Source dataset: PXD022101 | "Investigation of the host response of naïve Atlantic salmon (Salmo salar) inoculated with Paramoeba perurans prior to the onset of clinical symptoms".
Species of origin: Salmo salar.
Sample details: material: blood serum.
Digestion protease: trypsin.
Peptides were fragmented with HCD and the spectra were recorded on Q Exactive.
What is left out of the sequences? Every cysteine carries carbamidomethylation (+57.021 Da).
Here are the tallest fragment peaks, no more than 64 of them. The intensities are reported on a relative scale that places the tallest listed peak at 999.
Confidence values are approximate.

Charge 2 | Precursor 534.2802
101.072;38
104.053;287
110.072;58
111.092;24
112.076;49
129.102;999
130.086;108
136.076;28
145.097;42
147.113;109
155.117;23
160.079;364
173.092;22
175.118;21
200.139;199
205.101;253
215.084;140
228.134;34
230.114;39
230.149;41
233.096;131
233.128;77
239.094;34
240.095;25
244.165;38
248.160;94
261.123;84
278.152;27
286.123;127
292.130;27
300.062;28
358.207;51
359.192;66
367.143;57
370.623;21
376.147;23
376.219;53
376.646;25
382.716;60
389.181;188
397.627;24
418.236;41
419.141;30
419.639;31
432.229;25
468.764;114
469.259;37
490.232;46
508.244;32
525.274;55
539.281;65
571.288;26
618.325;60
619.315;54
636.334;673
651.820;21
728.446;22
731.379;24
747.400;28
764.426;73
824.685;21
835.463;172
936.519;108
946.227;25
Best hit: MTAKPYQTK
Est. probability: 0.99
Competing matches: none
Chemical formula: C47H78N12O14S | Calculated monoisotopic mass: 1066.5481 Da | Source protein: LOW QUALITY PROTEIN: complement C3 (LOC106586139, A0A1S3PMF1) | Location: 438-446 | Species: Salmo salar | Precursor neutral mass: 1066.546 Da | Order taken from the database: none
Peak identities: 129.102: y1-H2O; 636.334: y5; 104.053: imm. M; 205.101: a2; 200.139: int. AK; 389.181: int. PYQ; 835.463: y7; 215.084: b2-H2O; 233.096: b2; 286.123: b3-H2O; 468.764: y8^2; 147.113: y1; 130.086: y1-NH3; 936.519: y8; 248.160: y2; 261.123: int. PY; 233.128: int. PY-CO; 764.426: y6; 359.192: y3-NH3; 539.281: y4; 618.325: y5-H2O; 382.716: y6^2; 525.274: p-H2O^2; 619.315: y5-NH3; 376.219: y3; 358.207: y3-H2O; 490.232: int. PYQT; 145.097: int. TA-CO; 230.149: y2-H2O; 418.236: y7^2; 230.114: int. QT; 101.072: imm. Q; 747.400: y6-NH3; 136.076: imm. Y; 292.130: int. YQ; 432.229: b4; 173.092: int. TA